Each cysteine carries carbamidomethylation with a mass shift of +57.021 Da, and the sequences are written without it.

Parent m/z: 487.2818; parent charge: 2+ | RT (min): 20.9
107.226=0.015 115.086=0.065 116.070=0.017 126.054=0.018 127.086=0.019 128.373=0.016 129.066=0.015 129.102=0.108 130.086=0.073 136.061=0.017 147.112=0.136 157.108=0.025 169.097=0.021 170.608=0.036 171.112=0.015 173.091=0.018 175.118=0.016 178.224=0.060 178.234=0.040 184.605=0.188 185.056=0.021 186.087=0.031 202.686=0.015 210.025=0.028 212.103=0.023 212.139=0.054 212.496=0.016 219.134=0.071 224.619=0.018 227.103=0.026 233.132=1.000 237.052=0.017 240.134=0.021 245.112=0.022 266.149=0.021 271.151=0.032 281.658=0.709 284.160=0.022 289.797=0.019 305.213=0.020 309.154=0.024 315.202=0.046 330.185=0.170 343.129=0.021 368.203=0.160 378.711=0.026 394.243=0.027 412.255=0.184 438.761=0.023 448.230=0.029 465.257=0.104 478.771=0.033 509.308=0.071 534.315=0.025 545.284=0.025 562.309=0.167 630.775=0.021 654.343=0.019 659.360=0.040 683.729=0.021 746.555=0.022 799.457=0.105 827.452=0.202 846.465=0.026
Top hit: RGGPPPPPAK (firm)
Mass error: -1.5 ppm
Bond coverage: 7 of 9
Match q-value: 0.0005
Protein match: Uncharacterized protein (A0A8W8K5F0)
Neutral mass: 972.549 Da
Ions assigned: 129.10 -> y1-H2O; 130.09 -> y1-NH3; 147.11 -> y1; 169.10 -> internal PA; 212.10 -> internal GGP; 224.62 -> b5-NH3 2+; 233.13 -> b5 2+; 266.15 -> internal PPA; 271.15 -> b3; 281.66 -> b6 2+; 309.15 -> internal GGPP; 315.20 -> y3; 330.19 -> b7 2+; 368.20 -> b4; 378.71 -> b8 2+; 394.24 -> y4-H2O; 412.26 -> y4; 448.23 -> b5-NH3; 465.26 -> b5; 478.77 -> p-NH3 2+; 509.31 -> y5; 534.32 -> a6; 545.28 -> b6-NH3; 562.31 -> b6; 659.36 -> b7; 799.46 -> a9; 827.45 -> b9

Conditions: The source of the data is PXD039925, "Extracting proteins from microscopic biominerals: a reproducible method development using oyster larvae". Organism: Magallana hongkongensis. Sample details: material: larval shell; time: larva. The digestion used trypsin. Recorded with HCD fragmentation (instrument: Orbitrap Fusion Lumos).